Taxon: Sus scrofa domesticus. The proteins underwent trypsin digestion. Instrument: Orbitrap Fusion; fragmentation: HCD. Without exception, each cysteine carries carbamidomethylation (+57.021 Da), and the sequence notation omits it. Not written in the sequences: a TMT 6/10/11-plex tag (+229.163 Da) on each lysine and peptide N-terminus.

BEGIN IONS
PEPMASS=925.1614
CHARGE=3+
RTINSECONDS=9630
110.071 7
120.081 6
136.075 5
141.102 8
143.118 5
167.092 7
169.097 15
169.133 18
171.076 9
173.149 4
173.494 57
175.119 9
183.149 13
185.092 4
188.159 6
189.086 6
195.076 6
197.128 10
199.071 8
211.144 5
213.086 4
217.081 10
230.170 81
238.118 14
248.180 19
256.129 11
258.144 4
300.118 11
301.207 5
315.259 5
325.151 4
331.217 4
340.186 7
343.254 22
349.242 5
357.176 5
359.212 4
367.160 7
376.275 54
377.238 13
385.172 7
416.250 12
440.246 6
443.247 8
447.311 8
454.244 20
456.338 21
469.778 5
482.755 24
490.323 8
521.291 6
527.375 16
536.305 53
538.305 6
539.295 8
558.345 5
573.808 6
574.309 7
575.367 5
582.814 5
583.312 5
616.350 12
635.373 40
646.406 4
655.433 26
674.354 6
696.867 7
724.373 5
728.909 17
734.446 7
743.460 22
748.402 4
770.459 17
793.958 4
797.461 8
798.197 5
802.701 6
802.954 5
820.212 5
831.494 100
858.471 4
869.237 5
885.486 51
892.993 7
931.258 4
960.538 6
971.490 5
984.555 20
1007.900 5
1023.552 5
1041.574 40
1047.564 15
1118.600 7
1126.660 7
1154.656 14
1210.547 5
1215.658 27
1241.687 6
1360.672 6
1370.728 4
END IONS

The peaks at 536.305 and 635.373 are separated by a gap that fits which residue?
The two peaks differ by 99.068; this matches valine (V), residue mass 99.068.

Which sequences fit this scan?
IIAQN[+0.9840]DVGLSETSPASEPVVCK (prob. 0.99)

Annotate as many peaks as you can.
ion	m/z
int PA-CO	141.102
int PA	169.097
int PV-CO	169.133
int TS-H2O	171.076
int SP	185.092
int TS	189.086
int PV	197.128
int SE-H2O	199.071
int SE	217.081
cleaved tag	230.170
int SPA-H2O	238.118
int SPA	256.129
int GLS	258.144
a1	315.259
b1	343.254
int TSPA	357.176
y4-NH3²⁺	359.212
y1	376.275
int PASE	385.172
y5²⁺	416.250
b2	456.338
b3	527.375
y2	536.305
y3	635.373
b4	655.433
y4	734.446
b5	770.459
y5	831.494
b6	885.486
y6	960.538
b7	984.555
b8	1041.574
y7	1047.564
y8	1118.600
a9	1126.660
b9	1154.656
y9	1215.658
b10	1241.687
b11	1370.728